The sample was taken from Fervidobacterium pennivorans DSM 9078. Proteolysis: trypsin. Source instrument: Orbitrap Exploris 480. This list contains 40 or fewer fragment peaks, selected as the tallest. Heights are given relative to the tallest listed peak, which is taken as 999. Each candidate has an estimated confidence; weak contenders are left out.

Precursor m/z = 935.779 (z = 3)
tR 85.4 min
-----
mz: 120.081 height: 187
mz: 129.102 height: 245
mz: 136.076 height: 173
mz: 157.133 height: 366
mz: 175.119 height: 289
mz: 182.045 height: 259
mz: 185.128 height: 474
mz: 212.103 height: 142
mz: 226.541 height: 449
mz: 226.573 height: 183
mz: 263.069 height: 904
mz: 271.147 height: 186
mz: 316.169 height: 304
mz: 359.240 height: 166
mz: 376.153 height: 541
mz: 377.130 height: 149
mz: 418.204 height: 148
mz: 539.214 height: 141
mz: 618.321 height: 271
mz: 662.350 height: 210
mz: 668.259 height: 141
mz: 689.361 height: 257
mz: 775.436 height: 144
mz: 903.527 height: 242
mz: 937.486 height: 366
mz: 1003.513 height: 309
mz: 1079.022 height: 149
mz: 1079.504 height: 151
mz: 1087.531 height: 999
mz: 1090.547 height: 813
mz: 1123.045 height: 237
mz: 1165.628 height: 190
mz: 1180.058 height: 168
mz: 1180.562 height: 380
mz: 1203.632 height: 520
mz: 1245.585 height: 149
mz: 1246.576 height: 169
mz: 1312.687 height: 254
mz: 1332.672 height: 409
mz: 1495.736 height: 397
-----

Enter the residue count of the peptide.
24 residues long.

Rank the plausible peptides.
ALMMNAPNYDDEKFFDKITSDALR - almost certain, 99%

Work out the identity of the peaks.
[(175.119, "y1"), (359.240, "y3"), (662.350, "y6"), (775.436, "y7"), (903.527, "y8"), (1165.628, "y10"), (1312.687, "y11"), (1087.531, "y18++"), (1123.045, "y19++"), (1180.058, "y20++"), (1245.585, "y21++"), (185.128, "b2"), (316.169, "b3"), (1079.022, "y18-NH3++"), (157.133, "a2"), (377.130, "MMN internal"), (120.081, "F immonium"), (136.076, "Y immonium"), (1180.562, "y20++ iso1")]

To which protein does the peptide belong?
ABC-type branched-chain amino acid transport system, permease component (Ferpe_0629, H9UB65), residues 464 to 487.

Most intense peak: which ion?
m/z 1087.531 corresponds to y18++, i.e. the last 18 residues (PNYDDEKFFDKITSDALR), charge 2+.

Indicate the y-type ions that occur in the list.
y1, y3, y6, y7, y8, y10, y11, y18, y19, y20 and y21.

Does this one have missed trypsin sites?
The enzyme failed to cut after K13 and K17, giving a count of 2.